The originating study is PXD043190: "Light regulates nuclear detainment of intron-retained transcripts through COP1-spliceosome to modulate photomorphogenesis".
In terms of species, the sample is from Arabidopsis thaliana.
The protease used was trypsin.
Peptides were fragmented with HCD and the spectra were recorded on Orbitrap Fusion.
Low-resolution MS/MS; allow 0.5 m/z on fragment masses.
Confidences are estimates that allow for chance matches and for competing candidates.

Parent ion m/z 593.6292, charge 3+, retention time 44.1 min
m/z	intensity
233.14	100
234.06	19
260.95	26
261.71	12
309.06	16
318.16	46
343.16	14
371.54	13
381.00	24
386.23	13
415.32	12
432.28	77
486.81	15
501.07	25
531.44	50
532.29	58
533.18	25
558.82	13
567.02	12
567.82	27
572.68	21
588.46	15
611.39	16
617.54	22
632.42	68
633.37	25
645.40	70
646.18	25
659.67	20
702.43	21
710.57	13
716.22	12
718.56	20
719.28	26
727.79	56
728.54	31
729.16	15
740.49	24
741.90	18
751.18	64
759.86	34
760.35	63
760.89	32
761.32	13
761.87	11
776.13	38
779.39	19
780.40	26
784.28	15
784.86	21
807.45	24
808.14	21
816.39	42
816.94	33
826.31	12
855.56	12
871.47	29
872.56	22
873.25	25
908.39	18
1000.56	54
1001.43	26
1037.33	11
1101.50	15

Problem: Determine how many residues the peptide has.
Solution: 16 residues in total.

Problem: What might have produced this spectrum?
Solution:
1) FLDRLPEEM[+15.9949]TVNGGGK, very high, 99%

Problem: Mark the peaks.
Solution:
mz,ion
233.14,a2
318.16,y4
432.28,y5
531.44,y6
532.29,b4
533.18,b4 isotope
567.82,y11++
632.42,y7
633.37,y7 isotope
645.40,b5
702.43,y13++
759.86,y14++ or b13++
779.39,y8
816.39,y15++
871.47,b7
908.39,y9
1000.56,b8
1001.43,b8 isotope